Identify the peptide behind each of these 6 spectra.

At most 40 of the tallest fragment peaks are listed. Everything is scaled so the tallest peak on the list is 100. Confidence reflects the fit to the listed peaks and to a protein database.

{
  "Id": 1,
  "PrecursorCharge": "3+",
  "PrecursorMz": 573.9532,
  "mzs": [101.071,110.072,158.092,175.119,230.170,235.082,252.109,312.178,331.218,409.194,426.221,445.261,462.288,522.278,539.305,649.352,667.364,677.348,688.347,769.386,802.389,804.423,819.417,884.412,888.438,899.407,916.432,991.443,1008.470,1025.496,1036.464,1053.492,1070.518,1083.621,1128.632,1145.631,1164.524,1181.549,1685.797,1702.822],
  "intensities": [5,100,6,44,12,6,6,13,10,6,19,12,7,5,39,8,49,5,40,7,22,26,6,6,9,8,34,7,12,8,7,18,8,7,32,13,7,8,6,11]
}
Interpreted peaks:
  175.119 y1
  312.178 y2
  426.221 y3
  539.305 y4
  667.364 y5
  804.423 y6
  331.218 b1
  445.261 b2
  688.347 b4
  802.389 b5
  916.432 b6
  1053.492 b7
  1181.549 b8
  158.092 y1-17
  409.194 y3-17
  522.278 y4-17
  899.407 b6-17
  1036.464 b7-17
  1164.524 b8-17
  888.438 a6
  1025.496 a7
  252.109 internal NH
  101.071 Imm-Q
  110.072 Imm-H
  230.170 intact tag
Candidate sequences:
1) [+229.1629]-TNQDNNHQLNHR (99%)
Mods: a TMT 6/10/11-plex tag on the N-terminus
Formula: C66[13C]4H111N26[15N]O24
Theoretical neutral mass: 1718.8400 Da
Precursor neutral mass: 1718.838 Da
Order taken from the database: Q3-D4

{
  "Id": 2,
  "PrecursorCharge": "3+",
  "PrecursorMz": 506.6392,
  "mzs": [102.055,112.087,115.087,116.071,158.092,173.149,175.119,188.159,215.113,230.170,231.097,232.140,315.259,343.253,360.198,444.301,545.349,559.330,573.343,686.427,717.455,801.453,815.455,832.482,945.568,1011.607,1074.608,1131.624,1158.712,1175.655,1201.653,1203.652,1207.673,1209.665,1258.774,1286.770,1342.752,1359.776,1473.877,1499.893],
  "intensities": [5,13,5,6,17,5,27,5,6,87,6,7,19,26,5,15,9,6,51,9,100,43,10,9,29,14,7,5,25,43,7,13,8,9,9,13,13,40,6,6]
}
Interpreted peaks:
  175.119 y1
  232.140 y2
  360.198 y3
  717.455 y4
  832.482 y5
  945.568 y6
  1074.608 y7
  1175.655 y8
  343.253 b1
  444.301 b2
  573.343 b3
  686.427 b4
  801.453 b5
  1158.712 b6
  1286.770 b7
  158.092 y1-17
  215.113 y2-17
  815.455 y5-17
  315.259 a1
  545.349 a3
  1258.774 a7
  231.097 internal TE
  102.055 Imm-E
  112.087 Imm-R-17
  230.170 intact tag
Candidate sequences:
1) [+229.1629]-ITEIDK[+229.1629]QGR (99%)
Mods: a TMT 6/10/11-plex tag on the N-terminus and a TMT 6/10/11-plex tag on K6
Formula: C60[13C]8H118N16[15N]2O20
Theoretical neutral mass: 1516.8979 Da
Precursor neutral mass: 1516.896 Da
Order taken from the database: none

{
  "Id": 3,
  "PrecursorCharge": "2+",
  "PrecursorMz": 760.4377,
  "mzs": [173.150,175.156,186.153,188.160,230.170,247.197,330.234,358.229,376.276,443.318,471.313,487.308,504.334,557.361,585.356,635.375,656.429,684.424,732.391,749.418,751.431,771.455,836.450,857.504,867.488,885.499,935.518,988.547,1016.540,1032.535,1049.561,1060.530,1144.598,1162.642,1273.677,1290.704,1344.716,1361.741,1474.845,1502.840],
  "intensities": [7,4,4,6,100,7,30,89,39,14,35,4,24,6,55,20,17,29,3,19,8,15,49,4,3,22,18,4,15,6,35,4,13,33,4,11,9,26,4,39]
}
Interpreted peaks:
  376.276 y1
  504.334 y2
  635.375 y3
  749.418 y4
  836.450 y5
  935.518 y6
  1049.561 y7
  1162.642 y8
  358.229 b1
  471.313 b2
  585.356 b3
  684.424 b4
  771.455 b5
  885.499 b6
  1016.540 b7
  1144.598 b8
  487.308 y2-17
  732.391 y4-17
  1032.535 y7-17
  867.488 b6-18
  330.234 a1
  443.318 a2
  557.361 a3
  656.429 a4
  857.504 a6
  988.547 a7
  751.431 p-18^2
  230.170 intact tag
Candidate sequences:
1) [+229.1629]-QINVSNMQK[+229.1629] (99%)
Mods: a TMT 6/10/11-plex tag on the N-terminus and a TMT 6/10/11-plex tag on K9
Formula: C59[13C]8H116N16[15N]2O19S
Theoretical neutral mass: 1518.8594 Da
Precursor neutral mass: 1518.861 Da
Order taken from the database: none

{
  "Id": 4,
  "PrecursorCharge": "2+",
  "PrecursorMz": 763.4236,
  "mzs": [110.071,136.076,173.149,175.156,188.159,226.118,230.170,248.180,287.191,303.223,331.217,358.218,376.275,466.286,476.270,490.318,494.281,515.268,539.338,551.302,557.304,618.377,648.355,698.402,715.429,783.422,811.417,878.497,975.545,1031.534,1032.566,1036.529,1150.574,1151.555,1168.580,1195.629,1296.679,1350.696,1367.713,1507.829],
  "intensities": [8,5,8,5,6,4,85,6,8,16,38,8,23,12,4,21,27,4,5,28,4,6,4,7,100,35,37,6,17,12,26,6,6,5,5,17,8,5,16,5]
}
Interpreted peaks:
  376.275 y1
  490.318 y2
  618.377 y3
  715.429 y4
  358.218 y4^2
  878.497 y5
  975.545 y6
  1032.566 y7
  1195.629 y8
  331.217 b1
  494.281 b2
  551.302 b3
  648.355 b4
  811.417 b5
  1036.529 b7
  1150.574 b8
  698.402 y4-17
  476.270 b2-18
  303.223 a1
  466.286 a2
  783.422 a5
  226.118 internal PQ
  136.076 Imm-Y
  230.170 intact tag
Candidate sequences:
1) [+229.1629]-TYGPYPQNK[+229.1629] (99%)
Mods: a TMT 6/10/11-plex tag on the N-terminus and a TMT 6/10/11-plex tag on K9
Formula: C65[13C]8H110N14[15N]2O19
Theoretical neutral mass: 1524.8342 Da
Precursor neutral mass: 1524.833 Da
Order taken from the database: none

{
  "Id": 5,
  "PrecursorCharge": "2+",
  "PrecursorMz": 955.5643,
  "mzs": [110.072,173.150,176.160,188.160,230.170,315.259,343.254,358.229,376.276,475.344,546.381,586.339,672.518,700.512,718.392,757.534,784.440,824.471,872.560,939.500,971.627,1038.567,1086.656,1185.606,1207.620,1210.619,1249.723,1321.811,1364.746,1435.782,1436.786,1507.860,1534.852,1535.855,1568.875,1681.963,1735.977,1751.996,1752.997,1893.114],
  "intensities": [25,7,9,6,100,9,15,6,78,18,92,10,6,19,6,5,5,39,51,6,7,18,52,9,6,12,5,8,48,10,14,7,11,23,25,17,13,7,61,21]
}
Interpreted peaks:
  376.276 y1
  475.344 y2
  546.381 y3
  824.471 y5
  939.500 y6
  1038.567 y7
  1210.619 y9
  784.440 y10^2
  343.254 b1
  700.512 b2
  757.534 b3
  872.560 b4
  971.627 b5
  1086.656 b6
  1249.723 b7
  1364.746 b8
  1435.782 b9
  718.392 b9^2
  1534.852 b10
  315.259 a1
  672.518 a2
  230.170 intact tag
  1436.786 b9+i
Candidate sequences:
1) [+229.1629]-LK[+229.1629]GDVDYDAVK[+229.1629] (99%)
Mods: a TMT 6/10/11-plex tag on the N-terminus, a TMT 6/10/11-plex tag on K2 and a TMT 6/10/11-plex tag on K11
Formula: C78[13C]12H147N16[15N]3O25
Theoretical neutral mass: 1909.1129 Da
Precursor neutral mass: 1909.114 Da
Order taken from the database: none

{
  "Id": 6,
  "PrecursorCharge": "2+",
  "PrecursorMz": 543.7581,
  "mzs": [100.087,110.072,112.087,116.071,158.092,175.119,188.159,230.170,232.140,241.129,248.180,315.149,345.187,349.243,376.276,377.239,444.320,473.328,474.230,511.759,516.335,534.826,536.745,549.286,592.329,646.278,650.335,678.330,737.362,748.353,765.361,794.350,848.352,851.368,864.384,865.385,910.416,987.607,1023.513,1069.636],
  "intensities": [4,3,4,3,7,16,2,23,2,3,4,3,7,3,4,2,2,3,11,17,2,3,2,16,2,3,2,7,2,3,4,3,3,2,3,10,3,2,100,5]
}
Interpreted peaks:
  175.119 y1
  377.239 b1
  549.286 b3
  678.330 b4
  765.361 b5
  158.092 y1-17
  345.187 y3-64
  474.230 y4-64
  646.278 y6-64
  349.243 a1
  650.335 a4
  737.362 a5
  511.759 p-64^2
  112.087 Imm-R-17
  230.170 intact tag
Candidate sequences:
1) [+229.1629]-FGDESM[+15.9949]R (99%)
Mods: a TMT 6/10/11-plex tag on the N-terminus and oxidation on M6
Formula: C42[13C]4H72N11[15N]O16S
Theoretical neutral mass: 1085.5014 Da
Precursor neutral mass: 1085.502 Da
Order taken from the database: G2-D3

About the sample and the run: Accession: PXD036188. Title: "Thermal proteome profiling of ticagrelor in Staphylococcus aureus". The sample comes from Staphylococcus aureus. Two-dimensional thermal proteome profiling (temperature and ticagrelor concentration) was used to find proteins whose stability or abundance changes when Staphylococcus aureus lysate or live cells are exposed to the antiplatelet drug ticagrelor. This was part of a study of drug combinations in Gram-positive bacteria, where ticagrelor synergised with cationic antibiotics. enzyme=trypsin. Recorded on Q Exactive.